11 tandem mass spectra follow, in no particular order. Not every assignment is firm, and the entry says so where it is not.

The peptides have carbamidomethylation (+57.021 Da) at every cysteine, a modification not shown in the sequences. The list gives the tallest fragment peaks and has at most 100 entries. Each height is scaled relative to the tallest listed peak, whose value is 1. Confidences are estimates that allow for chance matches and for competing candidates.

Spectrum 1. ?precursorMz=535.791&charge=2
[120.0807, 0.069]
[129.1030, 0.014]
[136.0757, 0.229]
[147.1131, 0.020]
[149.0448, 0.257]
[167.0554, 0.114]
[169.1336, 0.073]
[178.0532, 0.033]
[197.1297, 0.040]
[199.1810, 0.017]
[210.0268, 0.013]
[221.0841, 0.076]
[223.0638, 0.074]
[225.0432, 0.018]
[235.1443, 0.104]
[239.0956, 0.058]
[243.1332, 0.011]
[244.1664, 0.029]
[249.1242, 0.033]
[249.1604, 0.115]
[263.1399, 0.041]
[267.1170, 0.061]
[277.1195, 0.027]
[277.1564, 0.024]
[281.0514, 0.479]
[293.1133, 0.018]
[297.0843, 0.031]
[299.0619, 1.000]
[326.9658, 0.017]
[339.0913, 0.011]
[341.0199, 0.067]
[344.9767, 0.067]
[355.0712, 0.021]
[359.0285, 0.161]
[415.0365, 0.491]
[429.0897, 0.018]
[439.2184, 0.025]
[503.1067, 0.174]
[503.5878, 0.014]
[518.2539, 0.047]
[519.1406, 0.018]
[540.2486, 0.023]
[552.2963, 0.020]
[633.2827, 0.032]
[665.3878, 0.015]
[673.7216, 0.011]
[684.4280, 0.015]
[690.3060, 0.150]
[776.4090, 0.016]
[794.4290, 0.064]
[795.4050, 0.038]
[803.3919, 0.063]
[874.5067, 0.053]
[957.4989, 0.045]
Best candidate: LYELLYEK (prob. 90%)
Monoisotopic mass: 1069.5696 Da | Source protein: OTU domain-containing protein 4 (OTUD4, Q01804) | Residues: 168-175
Marked peaks: 129.1030: y1-H2O | 136.0757: Imm-Y | 147.1131: y1 | 249.1604: a2 | 277.1564: b2 | 439.2184: y3 | 552.2963: y4 | 665.3878: y5 | 776.4090: y6-H2O | 794.4290: y6 | 957.4989: y7

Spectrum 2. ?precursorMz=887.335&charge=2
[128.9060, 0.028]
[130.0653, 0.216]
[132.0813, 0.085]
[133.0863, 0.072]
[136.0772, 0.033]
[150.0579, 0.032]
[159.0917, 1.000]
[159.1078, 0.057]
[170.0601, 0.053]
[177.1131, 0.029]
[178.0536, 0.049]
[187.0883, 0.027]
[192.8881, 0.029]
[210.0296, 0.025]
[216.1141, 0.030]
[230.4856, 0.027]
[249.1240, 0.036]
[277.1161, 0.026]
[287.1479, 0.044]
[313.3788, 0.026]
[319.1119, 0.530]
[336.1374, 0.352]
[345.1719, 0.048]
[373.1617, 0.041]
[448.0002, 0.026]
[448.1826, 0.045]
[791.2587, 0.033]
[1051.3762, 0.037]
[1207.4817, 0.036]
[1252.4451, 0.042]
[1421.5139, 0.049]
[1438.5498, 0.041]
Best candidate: FEGNCAEQDGSGWWM (prob. 90%)
Monoisotopic mass: 1772.6559 Da | Source protein: Fibrinogen gamma chain (FGG, P02679) | Residues: 348-362
Marked peaks: 150.0579: y1 | 159.0917: Imm-W | 249.1240: a2 | 277.1161: b2 | 336.1374: y2 | 448.1826: b4 | 791.2587: b7-NH3 | 1051.3762: b9 | 1252.4451: b12 | 1421.5139: b13-NH3

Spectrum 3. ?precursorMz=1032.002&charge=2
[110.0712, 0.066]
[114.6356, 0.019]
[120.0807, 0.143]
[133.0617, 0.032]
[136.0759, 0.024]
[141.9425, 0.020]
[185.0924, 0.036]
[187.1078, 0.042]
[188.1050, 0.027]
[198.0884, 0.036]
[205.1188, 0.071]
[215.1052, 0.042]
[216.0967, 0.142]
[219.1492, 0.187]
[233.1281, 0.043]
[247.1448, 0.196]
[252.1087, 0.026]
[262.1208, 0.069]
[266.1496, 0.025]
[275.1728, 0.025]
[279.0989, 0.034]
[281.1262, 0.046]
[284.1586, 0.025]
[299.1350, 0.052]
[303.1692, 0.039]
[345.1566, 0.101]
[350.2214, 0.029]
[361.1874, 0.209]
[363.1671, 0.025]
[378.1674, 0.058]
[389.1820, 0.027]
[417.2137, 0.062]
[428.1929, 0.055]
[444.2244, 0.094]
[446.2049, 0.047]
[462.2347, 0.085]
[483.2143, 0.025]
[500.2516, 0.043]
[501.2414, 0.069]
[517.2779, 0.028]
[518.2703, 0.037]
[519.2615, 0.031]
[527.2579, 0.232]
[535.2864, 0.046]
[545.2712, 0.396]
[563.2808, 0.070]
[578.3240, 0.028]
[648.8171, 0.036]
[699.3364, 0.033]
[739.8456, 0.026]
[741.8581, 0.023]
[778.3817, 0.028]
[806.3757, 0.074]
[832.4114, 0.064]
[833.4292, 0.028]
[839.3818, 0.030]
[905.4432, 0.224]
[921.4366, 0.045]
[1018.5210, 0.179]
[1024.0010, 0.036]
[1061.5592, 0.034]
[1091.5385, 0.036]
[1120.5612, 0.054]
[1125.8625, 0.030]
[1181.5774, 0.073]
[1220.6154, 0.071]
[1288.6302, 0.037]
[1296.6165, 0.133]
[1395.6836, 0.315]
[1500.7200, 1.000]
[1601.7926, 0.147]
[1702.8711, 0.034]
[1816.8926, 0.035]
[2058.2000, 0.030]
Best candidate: VFNTTPDDLDLHVIYDVS (prob. 90%)
Monoisotopic mass: 2061.9895 Da | Source protein: RNA-splicing ligase RtcB homolog (RTCB, Q9Y3I0) | Residues: 335-352
Marked peaks: 110.0712: Imm-H | 120.0807: Imm-F | 136.0759: Imm-Y | 187.1078: y2-H2O | 188.1050: NT-CO internal | 198.0884: NT-H2O internal | 205.1188: y2 | 216.0967: NT internal | 219.1492: a2 | 247.1448: b2 | 262.1208: FN internal | 279.0989: YD internal | 345.1566: FNT-H2O internal | 350.2214: LHV internal | 361.1874: b3 | 363.1671: FNT internal | 378.1674: YDV internal | 444.2244: b4-H2O | 462.2347: b4 | 483.2143: y4 | 535.2864: a5 | 545.2712: b5-H2O | 563.2808: b5 | 741.8581: y13-H2O²⁺ | 832.4114: y7 | 921.4366: b16-NH3²⁺ | 1288.6302: y11 | 1500.7200: y13 | 1601.7926: y14 | 1816.8926: y16

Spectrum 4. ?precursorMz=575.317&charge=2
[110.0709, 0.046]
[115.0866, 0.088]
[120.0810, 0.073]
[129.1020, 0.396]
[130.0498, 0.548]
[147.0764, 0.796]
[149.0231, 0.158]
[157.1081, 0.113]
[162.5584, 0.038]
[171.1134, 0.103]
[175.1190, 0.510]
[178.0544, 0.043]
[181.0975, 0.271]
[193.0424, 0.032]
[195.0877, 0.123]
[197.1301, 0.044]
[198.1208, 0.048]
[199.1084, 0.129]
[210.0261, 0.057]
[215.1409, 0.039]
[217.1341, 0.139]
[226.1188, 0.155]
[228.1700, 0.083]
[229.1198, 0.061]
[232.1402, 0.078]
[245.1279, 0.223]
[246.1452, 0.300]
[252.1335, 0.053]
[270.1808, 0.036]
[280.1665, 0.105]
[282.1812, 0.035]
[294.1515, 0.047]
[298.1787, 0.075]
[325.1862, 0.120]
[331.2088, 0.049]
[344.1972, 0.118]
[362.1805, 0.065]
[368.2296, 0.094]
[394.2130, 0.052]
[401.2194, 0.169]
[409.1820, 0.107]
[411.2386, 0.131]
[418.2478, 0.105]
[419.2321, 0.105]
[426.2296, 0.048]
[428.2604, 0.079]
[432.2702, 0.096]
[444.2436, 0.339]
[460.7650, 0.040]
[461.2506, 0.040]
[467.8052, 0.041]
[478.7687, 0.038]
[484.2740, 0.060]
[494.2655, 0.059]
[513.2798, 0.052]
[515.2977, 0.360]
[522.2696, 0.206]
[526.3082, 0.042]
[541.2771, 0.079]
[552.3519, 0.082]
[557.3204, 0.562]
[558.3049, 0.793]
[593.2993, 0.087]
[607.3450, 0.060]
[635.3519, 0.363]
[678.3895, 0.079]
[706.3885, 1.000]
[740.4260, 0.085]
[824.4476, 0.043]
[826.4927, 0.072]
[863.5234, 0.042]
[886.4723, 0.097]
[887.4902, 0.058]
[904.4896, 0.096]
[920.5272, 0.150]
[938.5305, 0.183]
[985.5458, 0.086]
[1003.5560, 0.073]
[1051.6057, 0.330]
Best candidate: GHVDILAPTVQ (prob. 99%)
Monoisotopic mass: 1148.6190 Da | Source protein: ATP-dependent RNA helicase DDX1 (DDX1, Q92499) | Residues: 703-713
Marked peaks: 110.0709: Imm-H | 130.0498: y1-NH3 | 147.0764: y1 | 195.0877: b2 | 229.1198: y2-NH3 | 246.1452: y2 | 280.1665: PTV-H2O internal | 282.1812: LAP internal | 298.1787: PTV internal | 409.1820: b4 | 444.2436: y4 | 522.2696: b5 | 635.3519: b6 | 678.3895: a7 | 706.3885: b7 | 886.4723: b9-H2O | 904.4896: b9 | 985.5458: b10-H2O | 1003.5560: b10

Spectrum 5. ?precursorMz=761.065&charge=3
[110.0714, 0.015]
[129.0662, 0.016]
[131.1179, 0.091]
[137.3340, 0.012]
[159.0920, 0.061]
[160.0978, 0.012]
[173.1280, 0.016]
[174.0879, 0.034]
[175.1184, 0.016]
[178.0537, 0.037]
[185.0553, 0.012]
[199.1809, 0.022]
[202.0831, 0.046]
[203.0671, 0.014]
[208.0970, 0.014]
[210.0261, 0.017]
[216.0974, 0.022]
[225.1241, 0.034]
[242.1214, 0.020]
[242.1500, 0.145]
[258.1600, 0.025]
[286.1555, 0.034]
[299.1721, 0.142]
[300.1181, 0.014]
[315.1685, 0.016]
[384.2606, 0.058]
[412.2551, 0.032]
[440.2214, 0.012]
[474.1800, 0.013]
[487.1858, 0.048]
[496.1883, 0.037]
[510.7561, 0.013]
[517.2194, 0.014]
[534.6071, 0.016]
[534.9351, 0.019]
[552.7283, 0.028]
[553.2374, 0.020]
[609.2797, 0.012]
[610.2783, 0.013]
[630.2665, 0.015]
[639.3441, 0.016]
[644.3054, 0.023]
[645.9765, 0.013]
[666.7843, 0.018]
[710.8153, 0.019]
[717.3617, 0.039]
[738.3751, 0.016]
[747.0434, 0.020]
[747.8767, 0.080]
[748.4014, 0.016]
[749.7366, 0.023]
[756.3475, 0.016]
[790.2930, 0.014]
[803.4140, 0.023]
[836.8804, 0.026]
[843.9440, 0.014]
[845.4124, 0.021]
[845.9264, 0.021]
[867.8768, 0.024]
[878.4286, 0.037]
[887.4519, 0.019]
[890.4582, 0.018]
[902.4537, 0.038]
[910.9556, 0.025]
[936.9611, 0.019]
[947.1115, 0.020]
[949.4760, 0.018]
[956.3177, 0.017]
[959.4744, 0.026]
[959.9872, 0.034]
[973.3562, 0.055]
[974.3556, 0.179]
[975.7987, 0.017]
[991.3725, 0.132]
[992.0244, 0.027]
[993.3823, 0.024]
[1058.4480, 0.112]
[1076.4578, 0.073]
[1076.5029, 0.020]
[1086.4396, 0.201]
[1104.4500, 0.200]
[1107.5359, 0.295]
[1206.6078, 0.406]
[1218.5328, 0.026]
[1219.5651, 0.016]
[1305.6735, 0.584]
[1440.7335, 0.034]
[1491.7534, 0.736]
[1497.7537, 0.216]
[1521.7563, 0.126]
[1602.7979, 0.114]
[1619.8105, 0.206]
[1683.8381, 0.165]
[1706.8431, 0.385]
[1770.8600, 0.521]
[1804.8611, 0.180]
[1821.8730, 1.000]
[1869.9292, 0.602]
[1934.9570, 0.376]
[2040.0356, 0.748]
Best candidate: QLGIWRSIPDRPEHFHHR (prob. 50%); anything else (prob. 50%)
Marked peaks: 110.0714: Imm-H | 159.0920: Imm-W | 175.1184: y1 | 225.1241: y3²⁺ | 242.1500: b2 | 299.1721: b3 | 384.2606: a4 | 412.2551: b4 | 959.4744: y7 | 992.0244: y15²⁺ | 1440.7335: y11 | 1683.8381: y13 | 1869.9292: y14 | 2040.0356: y16

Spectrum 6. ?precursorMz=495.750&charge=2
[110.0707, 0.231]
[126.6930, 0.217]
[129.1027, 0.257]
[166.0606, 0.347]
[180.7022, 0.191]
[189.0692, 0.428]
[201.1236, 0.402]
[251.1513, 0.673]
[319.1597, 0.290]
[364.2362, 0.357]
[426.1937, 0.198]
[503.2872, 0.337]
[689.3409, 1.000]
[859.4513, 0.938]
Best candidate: MGADLLGSVQ (prob. 55%); anything else (prob. 45%)
Marked peaks: 189.0692: b2 | 503.2872: y5 | 859.4513: y9

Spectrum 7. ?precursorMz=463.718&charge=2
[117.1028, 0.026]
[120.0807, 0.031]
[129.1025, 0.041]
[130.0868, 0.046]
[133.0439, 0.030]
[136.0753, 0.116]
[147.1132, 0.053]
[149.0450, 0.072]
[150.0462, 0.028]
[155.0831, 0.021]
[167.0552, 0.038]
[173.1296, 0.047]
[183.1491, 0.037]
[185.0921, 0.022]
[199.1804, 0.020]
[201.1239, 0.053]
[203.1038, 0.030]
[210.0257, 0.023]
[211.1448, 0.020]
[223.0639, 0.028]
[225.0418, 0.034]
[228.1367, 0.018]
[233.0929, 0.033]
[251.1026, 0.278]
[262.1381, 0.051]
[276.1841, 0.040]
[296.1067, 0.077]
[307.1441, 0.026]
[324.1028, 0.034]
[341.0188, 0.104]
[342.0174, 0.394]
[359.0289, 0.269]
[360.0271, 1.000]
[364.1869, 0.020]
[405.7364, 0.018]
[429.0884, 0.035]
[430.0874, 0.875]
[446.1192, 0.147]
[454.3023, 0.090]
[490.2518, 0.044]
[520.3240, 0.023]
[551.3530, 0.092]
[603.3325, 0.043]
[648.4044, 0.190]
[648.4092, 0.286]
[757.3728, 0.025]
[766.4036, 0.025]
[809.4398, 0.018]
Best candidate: CYLDIDK (prob. 85%); anything else (prob. 15%)
Monoisotopic mass: 925.4215 Da | Source protein: ATP-dependent RNA helicase DDX1 (DDX1, Q92499) | Residues: 194-200
Marked peaks: 129.1025: y1-H2O | 130.0868: y1-NH3 | 133.0439: a1 | 136.0753: Imm-Y | 147.1132: y1 | 262.1381: y2 | 296.1067: a2 | 324.1028: b2 | 490.2518: y4 | 603.3325: y5 | 766.4036: y6

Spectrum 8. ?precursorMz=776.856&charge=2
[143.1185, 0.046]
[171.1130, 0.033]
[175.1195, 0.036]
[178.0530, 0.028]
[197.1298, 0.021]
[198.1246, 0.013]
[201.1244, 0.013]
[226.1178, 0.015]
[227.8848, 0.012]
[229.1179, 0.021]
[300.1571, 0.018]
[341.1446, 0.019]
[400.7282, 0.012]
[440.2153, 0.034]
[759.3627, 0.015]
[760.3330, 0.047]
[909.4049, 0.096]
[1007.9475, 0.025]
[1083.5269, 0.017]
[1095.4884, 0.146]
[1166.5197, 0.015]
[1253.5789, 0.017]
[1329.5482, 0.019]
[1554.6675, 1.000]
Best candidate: AVESAWGDEQSAFR (prob. 90%)
Monoisotopic mass: 1551.6954 Da | Source protein: Gap junction alpha-1 protein (GJA1, P17302) | Residues: 40-53
Marked peaks: 143.1185: a2 | 171.1130: b2 | 175.1195: y1 | 300.1571: b3 | 440.2153: b5-H2O | 909.4049: y8 | 1095.4884: y9 | 1166.5197: y10 | 1253.5789: y11

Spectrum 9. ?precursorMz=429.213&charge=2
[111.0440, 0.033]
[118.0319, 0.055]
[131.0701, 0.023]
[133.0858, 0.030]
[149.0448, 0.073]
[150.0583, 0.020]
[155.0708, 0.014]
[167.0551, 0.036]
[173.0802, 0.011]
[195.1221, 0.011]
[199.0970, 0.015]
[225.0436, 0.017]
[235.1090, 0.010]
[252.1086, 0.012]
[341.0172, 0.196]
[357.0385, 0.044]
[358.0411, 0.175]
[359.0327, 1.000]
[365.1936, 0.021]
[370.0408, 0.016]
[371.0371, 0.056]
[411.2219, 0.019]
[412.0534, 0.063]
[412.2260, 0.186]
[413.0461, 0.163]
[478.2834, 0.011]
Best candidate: HNLITEM (prob. 45%); anything else (prob. 55%)
Marked peaks: 150.0583: y1 | 252.1086: b2 | 365.1936: b3 | 478.2834: b4

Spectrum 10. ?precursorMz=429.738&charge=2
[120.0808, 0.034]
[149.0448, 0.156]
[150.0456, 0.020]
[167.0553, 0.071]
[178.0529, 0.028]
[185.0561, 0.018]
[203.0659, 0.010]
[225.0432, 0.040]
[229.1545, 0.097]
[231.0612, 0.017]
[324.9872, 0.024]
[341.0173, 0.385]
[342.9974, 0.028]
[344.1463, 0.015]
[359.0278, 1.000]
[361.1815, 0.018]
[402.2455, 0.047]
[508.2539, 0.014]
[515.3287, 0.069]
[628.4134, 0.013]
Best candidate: DDILINR (prob. 50%); anything else (prob. 50%)
Marked peaks: 203.0659: a2 | 231.0612: b2 | 344.1463: b3 | 402.2455: y3 | 515.3287: y4 | 628.4134: y5

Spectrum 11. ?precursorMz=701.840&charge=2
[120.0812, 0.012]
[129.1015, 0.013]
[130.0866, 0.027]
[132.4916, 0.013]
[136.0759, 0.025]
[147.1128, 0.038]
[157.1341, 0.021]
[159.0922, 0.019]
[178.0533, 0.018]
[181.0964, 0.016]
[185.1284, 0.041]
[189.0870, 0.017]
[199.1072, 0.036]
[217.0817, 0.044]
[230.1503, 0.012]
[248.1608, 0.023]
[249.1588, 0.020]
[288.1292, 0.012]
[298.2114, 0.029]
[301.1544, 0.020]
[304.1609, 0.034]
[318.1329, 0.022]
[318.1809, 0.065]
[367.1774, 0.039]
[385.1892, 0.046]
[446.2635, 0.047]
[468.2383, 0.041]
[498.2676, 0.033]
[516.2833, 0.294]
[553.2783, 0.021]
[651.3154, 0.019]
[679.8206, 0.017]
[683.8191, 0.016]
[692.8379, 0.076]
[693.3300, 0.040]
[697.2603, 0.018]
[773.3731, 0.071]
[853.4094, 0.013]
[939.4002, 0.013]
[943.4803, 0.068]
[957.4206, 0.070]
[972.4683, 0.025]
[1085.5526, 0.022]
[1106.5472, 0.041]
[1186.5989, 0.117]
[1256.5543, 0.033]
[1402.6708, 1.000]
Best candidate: TDTLEDLFPTTK, carrying a sodium ion in place of a proton (+21.982 Da) at an undetermined site (prob. 90%)
Source protein: X-ray repair cross-complementing protein 5 (XRCC5, P13010) | Residues: 470-481
Marked peaks: 120.0812: Imm-F | 129.1015: y1-H2O | 130.0866: y1-NH3 | 147.1128: y1 | 189.0870: a2 | 217.0817: b2 | 230.1503: y2-H2O | 248.1608: y2 | 318.1329: b3 | 446.2635: y4 | 651.3154: y11²⁺ | 692.8379: prec-H2O²⁺ | 693.3300: prec-NH3²⁺ | 697.2603: b6 | 939.4002: b8-H2O | 957.4206: b8 | 972.4683: y8 | 1085.5526: y9 | 1186.5989: y10 | 1256.5543: b11 | 1402.6708: prec

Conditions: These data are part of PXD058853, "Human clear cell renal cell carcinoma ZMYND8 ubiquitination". The analysed material came from Homo sapiens. For digestion, trypsin was used. For these measurements the instrument was LTQ Orbitrap Elite. Fragments with a clear isotope pattern were recalculated as singly charged ions.